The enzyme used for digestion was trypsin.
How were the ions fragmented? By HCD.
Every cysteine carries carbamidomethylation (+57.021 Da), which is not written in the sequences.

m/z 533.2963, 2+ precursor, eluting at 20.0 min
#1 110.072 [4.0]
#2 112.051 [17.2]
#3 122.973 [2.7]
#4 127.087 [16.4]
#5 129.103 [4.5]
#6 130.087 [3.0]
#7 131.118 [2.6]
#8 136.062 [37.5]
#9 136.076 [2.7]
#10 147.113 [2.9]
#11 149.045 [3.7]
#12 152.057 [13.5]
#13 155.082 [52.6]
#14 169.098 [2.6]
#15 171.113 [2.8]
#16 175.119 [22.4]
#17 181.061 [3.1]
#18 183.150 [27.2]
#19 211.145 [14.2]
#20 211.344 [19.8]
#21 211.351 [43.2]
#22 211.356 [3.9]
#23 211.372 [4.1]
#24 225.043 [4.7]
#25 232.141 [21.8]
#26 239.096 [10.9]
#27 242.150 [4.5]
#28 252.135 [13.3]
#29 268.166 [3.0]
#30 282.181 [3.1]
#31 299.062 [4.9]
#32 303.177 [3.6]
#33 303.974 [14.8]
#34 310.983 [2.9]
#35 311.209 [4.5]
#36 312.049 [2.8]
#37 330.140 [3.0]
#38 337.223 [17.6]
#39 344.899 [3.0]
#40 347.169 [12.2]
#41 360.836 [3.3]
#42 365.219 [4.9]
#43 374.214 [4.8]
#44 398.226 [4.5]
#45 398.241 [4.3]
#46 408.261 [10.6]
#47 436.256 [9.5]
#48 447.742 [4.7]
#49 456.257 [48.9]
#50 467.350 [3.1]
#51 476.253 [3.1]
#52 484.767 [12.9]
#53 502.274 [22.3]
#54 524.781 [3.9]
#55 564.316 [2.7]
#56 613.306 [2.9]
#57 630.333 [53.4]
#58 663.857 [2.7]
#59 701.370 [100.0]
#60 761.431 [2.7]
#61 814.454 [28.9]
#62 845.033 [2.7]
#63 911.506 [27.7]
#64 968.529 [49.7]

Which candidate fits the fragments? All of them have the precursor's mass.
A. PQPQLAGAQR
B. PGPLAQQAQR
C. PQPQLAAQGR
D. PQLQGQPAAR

B, PGPLAQQAQR. Matches among the b and y ions: 7 for A, 16 for B, 6 for C and 3 for D.

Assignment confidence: near certain
Marked peaks:
701.370	y6
630.333	y5
155.082	b2
968.529	y9
456.257	y8^2
814.454	y7
911.506	y8
183.150	int(PL-28)
175.119	y1
502.274	y4
337.223	a4
127.087	a2
211.145	int(PL)
252.135	b3
484.767	y9^2
408.261	a5
436.256	b5
365.219	b4
374.214	y3
447.742	y8-17^2
524.781	parent-17^2
303.177	y2
476.253	y9-17^2
282.181	int(PLA)
268.166	int(GPL)
613.306	y5-17
564.316	b6